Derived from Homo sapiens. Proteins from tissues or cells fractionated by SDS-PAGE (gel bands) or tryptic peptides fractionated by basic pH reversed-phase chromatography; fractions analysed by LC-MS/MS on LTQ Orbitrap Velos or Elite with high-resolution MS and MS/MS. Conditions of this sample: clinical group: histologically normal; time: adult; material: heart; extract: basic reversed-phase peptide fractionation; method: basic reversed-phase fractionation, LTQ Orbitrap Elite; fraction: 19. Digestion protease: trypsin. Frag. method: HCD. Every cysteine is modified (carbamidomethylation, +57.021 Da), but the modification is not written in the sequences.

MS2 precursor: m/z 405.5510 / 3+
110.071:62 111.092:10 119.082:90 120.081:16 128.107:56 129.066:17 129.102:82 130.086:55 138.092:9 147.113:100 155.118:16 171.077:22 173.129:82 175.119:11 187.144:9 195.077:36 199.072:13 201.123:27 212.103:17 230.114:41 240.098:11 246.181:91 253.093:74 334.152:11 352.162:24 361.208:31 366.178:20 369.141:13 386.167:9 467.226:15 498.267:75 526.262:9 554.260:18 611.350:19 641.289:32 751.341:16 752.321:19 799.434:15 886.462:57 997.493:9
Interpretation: VTQSSTIHDVK [99%]
Mods: none | Calculated mass: 1213.6303 Da | Error: +0.7 ppm | Share of listed intensity explained: 67% | Backbone bonds with an ion: 8 of 10 | From protein: Trans-2,3-enoyl-CoA reductase-like (TECRL, Q5HYJ1) | Position in protein: 79-89 | Taxon: Homo sapiens | Precursor neutral mass: 1213.631 Da | Residues whose order the peaks leave open: V1-T2, S5-T6
Assignments: 110.071 imm H, 129.102 y1-H2O, 130.086 y1-NH3, 147.113 y1, 173.129 a2, 201.123 b2, 212.103 int TQ-H2O, 230.114 int TQ, 246.181 y2, 253.093 int HD, 352.162 int HDV, 361.208 y3, 366.178 int IHD, 467.226 int TIHD, 498.267 y4, 611.350 y5, 799.434 y7, 886.462 y8, 997.493 y9-NH3